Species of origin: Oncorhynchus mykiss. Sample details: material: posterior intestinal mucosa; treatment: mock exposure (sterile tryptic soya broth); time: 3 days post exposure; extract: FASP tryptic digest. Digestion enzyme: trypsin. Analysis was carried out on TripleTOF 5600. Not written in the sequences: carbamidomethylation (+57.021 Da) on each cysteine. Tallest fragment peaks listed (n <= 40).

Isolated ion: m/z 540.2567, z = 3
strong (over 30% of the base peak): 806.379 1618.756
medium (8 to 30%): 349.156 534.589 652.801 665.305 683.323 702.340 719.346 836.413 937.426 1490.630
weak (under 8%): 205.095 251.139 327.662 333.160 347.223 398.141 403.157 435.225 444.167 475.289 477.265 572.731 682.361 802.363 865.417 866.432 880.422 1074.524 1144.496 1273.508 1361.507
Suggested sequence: KWTEHMSEDQTVK - 99%
Modified residues: none
Molecular formula: C69H107N19O24S
Theoretical neutral mass: 1617.7457 Da
Mass error: +1.6 ppm
Bond coverage: 7 of 12
Source protein: Glutathione S-transferase omega (GSTO1, C1BFM5)
Protein's organism: Oncorhynchus mykiss
Neutral mass: 1617.748 Da
Order not shown by the fragments: T3-H5, E8-D9, T11-K13
Annotated peaks: b5-NH3++ 333.160 | y3+ 347.223 | internal EHM 398.141 | y4+ 475.289 | b9++ 572.731 | y11++ 652.801 | b5-NH3+ 665.305 | y6-NH3+ 702.340 | y6+ 719.346 | y7+ 806.379 | y8+ 937.426 | y12+ 1490.630